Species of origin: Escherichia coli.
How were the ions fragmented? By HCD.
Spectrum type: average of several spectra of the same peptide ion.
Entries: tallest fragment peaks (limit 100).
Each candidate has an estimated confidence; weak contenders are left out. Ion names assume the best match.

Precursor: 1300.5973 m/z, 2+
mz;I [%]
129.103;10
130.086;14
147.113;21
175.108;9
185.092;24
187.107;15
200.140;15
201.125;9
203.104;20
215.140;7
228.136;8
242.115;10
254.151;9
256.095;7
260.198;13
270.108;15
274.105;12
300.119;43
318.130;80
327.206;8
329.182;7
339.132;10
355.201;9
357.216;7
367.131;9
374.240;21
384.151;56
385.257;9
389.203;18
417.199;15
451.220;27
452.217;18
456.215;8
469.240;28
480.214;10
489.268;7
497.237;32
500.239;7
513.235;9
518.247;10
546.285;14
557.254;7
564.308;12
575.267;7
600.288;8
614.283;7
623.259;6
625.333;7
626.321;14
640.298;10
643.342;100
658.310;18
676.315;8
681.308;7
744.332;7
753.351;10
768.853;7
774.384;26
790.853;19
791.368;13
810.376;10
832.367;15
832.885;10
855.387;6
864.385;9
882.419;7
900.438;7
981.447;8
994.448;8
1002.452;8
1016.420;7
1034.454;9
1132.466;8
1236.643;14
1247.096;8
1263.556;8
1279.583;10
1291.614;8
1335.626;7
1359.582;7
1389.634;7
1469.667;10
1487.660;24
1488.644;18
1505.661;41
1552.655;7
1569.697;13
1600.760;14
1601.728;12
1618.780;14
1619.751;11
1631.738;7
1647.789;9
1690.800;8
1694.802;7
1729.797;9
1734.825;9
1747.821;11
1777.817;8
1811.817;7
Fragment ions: 147.113 = y1, 260.198 = y2, 374.240 = y3, 489.268 = y4, 546.285 = y5, 643.342 = y6, 774.384 = y7, 1811.817 = y16, 203.104 = b2, 318.130 = b3, 417.199 = b4, 518.247 = b5, 575.267 = b6, 676.315 = b7, 129.103 = y1-H2O, 130.086 = y1-NH3, 357.216 = y3-NH3, 625.333 = y6-H2O, 626.321 = y6-NH3, 1279.583 = y12-CH4SO, 1505.661 = y14-CH4SO, 1552.655 = y14-NH3, 1618.780 = y15-CH4SO, 832.885 = y15-H2O++, 1747.821 = y16-CH4SO, 185.092 = b2-H2O, 300.119 = b3-H2O, 500.239 = b5-H2O, 557.254 = b6-H2O, 658.310 = b7-H2O, 900.438 = b9-H2O, 175.108 = a2, 389.203 = a4, 270.108 = int PGD, 384.151 = int PGDN, 497.237 = int PGDNI
Top candidate: TTDVTGTIELPEGVEM(+15.99)VMPGDNIK with a potassium ion in place of a proton (+37.956 Da) (unlocalised) (0.98)